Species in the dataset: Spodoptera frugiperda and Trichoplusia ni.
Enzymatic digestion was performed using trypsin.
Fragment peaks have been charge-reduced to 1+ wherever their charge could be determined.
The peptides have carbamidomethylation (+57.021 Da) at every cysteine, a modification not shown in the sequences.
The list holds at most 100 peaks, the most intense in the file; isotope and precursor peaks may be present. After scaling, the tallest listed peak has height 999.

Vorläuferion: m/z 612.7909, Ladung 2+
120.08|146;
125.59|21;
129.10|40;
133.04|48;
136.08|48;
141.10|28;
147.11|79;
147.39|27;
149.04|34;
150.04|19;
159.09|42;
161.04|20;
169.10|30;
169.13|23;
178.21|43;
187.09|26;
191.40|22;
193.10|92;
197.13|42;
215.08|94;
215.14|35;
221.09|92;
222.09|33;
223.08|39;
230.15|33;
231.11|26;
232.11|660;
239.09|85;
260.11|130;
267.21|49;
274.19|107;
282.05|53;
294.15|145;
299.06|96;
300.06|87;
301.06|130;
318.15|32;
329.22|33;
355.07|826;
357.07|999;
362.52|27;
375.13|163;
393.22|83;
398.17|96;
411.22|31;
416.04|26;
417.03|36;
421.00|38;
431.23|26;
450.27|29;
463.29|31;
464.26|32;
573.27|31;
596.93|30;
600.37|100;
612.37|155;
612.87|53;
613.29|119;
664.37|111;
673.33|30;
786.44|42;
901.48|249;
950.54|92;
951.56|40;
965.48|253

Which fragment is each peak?
147.11,y1 +K
294.15,y2 +M[Oxidation]
393.22,y3 +V
464.26,y4 +A
664.37,y6 +SL
965.48,y8 +DW
260.11,b2 +CV
375.13,b3 +D
129.10,y1-18
230.15,y2-64
329.22,y3-64
600.37,y6-64
901.48,y8-64
133.04,a1
232.11,a2
431.23,internal-LAVM[Oxidation]
159.09,immonium W

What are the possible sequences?
CVDWSLAVM[Oxidation]K
Match confidence: 0.99

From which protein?
Staphylococcal nuclease domain-containing protein 1 (SFRICE_007818, A0A2H1W6B7, Spodoptera frugiperda), residues 280 to 289 (not unique: other genes encoding it, 2).

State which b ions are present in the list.
b2 and b3.